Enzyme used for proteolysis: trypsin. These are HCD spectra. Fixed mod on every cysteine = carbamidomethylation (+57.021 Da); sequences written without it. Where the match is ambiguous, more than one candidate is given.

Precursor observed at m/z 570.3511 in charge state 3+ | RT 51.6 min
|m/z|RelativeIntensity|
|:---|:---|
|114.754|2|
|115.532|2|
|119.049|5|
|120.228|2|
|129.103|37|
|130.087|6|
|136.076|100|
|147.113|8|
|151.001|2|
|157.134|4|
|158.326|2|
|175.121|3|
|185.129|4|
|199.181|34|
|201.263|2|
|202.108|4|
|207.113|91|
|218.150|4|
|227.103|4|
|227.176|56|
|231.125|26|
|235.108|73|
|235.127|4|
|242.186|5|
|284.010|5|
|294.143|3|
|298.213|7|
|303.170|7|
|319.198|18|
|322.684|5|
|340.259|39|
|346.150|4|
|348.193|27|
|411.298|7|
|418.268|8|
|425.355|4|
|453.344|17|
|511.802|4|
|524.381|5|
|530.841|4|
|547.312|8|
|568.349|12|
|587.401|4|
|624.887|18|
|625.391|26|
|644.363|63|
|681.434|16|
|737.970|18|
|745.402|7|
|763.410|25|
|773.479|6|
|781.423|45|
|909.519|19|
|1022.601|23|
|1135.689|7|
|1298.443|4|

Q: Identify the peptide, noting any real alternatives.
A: YALLLLLKHPEVTAK
Probability: 99%
Not ruled out: n/a

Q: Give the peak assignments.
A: 147.11 = y1 | 218.15 = y2 | 319.20 = y3 | 418.27 = y4 | 547.31 = y5 | 644.36 = y6 | 322.68 = y6++ | 781.42 = y7 | 909.52 = y8 | 1022.60 = y9 | 511.80 = y9++ | 1135.69 = y10 | 568.35 = y10++ | 624.89 = y11++ | 681.43 = y12++ | 737.97 = y13++ | 773.48 = y14++ | 235.11 = b2 | 348.19 = b3 | 129.10 = y1-H2O | 130.09 = y1-NH3 | 763.41 = y7-H2O | 207.11 = a2 | 157.13 = internal AL-CO | 185.13 = internal AL | 199.18 = internal LL-CO | 227.10 = internal PE | 227.18 = internal LL | 242.19 = internal LK | 298.21 = internal ALL | 340.26 = internal LLL | 411.30 = internal ALLL | 453.34 = internal LLLL | 136.08 = imm Y | 625.39 = y11++ isotope

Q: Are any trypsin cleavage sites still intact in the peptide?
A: 1 in total, after K8.

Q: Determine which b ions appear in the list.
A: b2 and b3.

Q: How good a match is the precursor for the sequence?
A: Theoretical m/z = 570.3502, thus error = +1.6 ppm.

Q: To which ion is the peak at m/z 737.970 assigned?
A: At m/z 737.970 the ion is y13++, which denotes the last 13 residues (LLLLLKHPEVTAK), charge 2+.